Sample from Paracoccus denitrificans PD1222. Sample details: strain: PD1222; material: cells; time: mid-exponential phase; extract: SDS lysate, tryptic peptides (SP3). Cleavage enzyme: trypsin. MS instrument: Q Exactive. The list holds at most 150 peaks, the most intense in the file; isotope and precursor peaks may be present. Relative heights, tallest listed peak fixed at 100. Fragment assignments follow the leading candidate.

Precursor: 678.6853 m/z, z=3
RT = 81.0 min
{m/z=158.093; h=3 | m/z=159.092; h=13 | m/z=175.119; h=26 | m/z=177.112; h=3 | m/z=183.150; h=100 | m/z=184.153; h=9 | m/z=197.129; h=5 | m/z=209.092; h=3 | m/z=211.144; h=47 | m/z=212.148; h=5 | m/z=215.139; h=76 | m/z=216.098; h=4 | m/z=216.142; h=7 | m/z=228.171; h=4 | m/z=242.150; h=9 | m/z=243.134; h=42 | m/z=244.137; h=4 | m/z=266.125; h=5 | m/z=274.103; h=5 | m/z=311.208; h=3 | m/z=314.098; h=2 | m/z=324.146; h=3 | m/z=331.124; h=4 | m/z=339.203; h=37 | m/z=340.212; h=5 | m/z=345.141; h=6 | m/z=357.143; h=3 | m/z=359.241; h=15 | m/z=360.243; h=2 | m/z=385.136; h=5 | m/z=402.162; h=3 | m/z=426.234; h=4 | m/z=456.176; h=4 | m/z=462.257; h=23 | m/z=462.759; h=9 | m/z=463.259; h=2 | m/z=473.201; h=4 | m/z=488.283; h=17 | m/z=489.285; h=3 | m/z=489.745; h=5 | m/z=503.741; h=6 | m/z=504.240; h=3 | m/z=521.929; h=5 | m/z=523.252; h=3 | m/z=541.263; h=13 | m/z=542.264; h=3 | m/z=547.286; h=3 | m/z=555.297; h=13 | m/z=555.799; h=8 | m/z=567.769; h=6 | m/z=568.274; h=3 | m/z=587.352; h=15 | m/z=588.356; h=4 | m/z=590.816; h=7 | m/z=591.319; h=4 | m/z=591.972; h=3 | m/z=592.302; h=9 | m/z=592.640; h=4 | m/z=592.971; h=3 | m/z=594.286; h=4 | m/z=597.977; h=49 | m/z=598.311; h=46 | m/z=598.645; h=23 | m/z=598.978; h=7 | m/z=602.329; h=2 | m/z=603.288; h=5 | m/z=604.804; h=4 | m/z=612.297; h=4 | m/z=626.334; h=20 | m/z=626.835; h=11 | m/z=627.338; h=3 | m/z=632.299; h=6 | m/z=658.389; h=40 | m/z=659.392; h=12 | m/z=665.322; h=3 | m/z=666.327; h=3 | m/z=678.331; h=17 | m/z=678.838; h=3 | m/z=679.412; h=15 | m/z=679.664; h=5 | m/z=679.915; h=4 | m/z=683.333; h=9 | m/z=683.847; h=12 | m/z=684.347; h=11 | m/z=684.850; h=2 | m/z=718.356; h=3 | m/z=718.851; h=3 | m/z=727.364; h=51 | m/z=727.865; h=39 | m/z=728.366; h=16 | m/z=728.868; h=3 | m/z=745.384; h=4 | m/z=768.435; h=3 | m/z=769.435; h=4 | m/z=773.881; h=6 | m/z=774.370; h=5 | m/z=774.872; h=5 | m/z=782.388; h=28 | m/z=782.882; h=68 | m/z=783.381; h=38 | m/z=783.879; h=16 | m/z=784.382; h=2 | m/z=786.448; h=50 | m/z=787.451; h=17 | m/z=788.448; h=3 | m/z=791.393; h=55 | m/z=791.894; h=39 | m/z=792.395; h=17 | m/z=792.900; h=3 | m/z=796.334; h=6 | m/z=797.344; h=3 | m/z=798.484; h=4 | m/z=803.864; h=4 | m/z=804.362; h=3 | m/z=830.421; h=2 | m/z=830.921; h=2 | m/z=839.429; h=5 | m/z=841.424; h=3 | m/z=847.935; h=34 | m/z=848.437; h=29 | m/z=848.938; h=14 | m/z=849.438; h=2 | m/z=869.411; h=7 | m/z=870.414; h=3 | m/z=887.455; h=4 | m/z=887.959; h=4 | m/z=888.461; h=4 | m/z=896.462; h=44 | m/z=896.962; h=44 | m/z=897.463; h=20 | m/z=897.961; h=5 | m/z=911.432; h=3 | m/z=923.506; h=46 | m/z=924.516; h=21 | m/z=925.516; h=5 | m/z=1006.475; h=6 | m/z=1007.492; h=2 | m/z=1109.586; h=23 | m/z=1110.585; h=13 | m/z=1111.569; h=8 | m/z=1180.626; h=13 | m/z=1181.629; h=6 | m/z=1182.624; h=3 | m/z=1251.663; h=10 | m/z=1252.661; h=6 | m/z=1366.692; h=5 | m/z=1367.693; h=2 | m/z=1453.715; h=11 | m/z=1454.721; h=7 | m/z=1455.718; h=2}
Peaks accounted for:
  158.093 y1-17
  159.092 imm(W)
  175.119 y1
  183.150 int. PL-28
  184.153 int. PL-28 isotope
  211.144 int. PL
  212.148 int. PL isotope
  215.139 a2
  216.098 int. QS
  216.142 a2 isotope
  242.150 int. LQ
  243.134 b2
  244.137 b2 isotope
  266.125 int. HQ
  274.103 int. SDA
  324.146 int. WH
  331.124 int. QSD
  339.203 int. PLQ
  345.141 int. SDAA
  359.241 y3
  360.243 y3 isotope
  402.162 int. QSDA
  426.234 int. PLQS
  462.257 y8(2+)
  462.759 y8(2+) isotope
  463.259 y8(2+) 2nd isotope
  488.283 y4
  489.285 y4 isotope
  541.263 int. PLQSD
  542.264 int. PLQSD isotope
  555.297 y9(2+)
  555.799 y9(2+) isotope
  587.352 y5
  588.356 y5 isotope
  590.816 y10(2+)
  591.319 y10(2+) isotope
  597.977 y16(3+)
  598.311 y16(3+) isotope
  598.645 y16(3+) 2nd isotope
  598.978 y16(3+) 3rd isotope
  612.297 int. PLQSDA
  626.334 y11(2+)
  626.835 y11(2+) isotope
  627.338 y11(2+) 2nd isotope
  658.389 y6
  659.392 y6 isotope
  683.847 y12(2+)
  684.347 y12(2+) isotope
  684.850 y12(2+) 2nd isotope
  718.356 y13-18(2+)
  718.851 y13-17(2+)
  727.364 y13(2+)
  727.865 y13(2+) isotope
  728.366 y13(2+) 2nd isotope
  728.868 y13(2+) 3rd isotope
  768.435 y7-18
  773.881 b14(2+)
  782.388 y14-18(2+)
  782.882 y14-17(2+)
  783.381 y14-17(2+) isotope
  783.879 y14-17(2+) 2nd isotope
  784.382 y14-17(2+) 3rd isotope
  786.448 y7
  787.451 y7 isotope
  788.448 y7 2nd isotope
  791.393 y14(2+)
  791.894 y14(2+) isotope
  792.395 y14(2+) 2nd isotope
  792.900 y14(2+) 3rd isotope
  839.429 y15-17(2+)
  847.935 y15(2+)
  848.437 y15(2+) isotope
  848.938 y15(2+) 2nd isotope
  849.438 y15(2+) 3rd isotope
  887.455 y16-18(2+)
  887.959 y16-18(2+) isotope
  888.461 y16-18(2+) 2nd isotope
  896.462 y16(2+)
  896.962 y16(2+) isotope
  897.463 y16(2+) 2nd isotope
  897.961 y16(2+) 3rd isotope
  923.506 y8
  924.516 y8 isotope
  925.516 y8 2nd isotope
  1109.586 y9
  1110.585 y9 isotope
  1180.626 y10
  1181.629 y10 isotope
  1182.624 y10 2nd isotope
  1251.663 y11
  1252.661 y11 isotope
  1366.692 y12
  1367.693 y12 isotope
  1453.715 y13
  1454.721 y13 isotope
  1455.718 y13 2nd isotope
Top candidate: LEPLQSDAAWHQAVEAIR [very high]
Modified residues: none
Chemical formula: C90H140N26O28
Theoretical neutral mass: 2033.0330 Da
Mass error: +0.5 ppm
Matched intensity: 87%
Bonds covered: 15 of 17
Source protein: 5-dehydro-2-deoxygluconokinase (Pden_1676, A1B2M9)
Measured neutral mass: 2033.034 Da
Residues whose order the peaks leave open: L1-E2, A16-I17